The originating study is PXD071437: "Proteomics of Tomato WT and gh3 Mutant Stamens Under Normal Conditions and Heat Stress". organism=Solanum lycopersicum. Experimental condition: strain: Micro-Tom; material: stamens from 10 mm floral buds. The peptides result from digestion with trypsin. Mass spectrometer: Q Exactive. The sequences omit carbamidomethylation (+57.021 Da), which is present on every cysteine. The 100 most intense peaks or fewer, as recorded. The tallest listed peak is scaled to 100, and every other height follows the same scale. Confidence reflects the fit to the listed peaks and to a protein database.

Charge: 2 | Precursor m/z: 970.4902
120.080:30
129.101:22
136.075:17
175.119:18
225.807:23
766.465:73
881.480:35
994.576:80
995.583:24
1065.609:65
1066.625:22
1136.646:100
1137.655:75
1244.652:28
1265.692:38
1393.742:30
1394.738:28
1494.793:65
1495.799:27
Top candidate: TGSEATQEAALDALFFLR
Confidence in the match: 0.99
PTMs: none | Molecular formula: C86H134N22O29 | Precursor mass error: -1.5 ppm | Share of listed intensity explained: 86% | Backbone bonds with an ion: 9 of 17 | Taxon: Solanum lycopersicum | Measured neutral mass: 1938.966 Da | Order not fixed by the main ion series: T1-A5, A13-L17
Assignments:
120.08,imm. F
175.12,y1+
766.47,y6+
881.48,y7+
994.58,y8+
995.58,y8+ isotope
1065.61,y9+
1136.65,y10+
1137.66,y10+ isotope
1265.69,y11+
1393.74,y12+
1394.74,y12+ isotope
1494.79,y13+
1495.80,y13+ isotope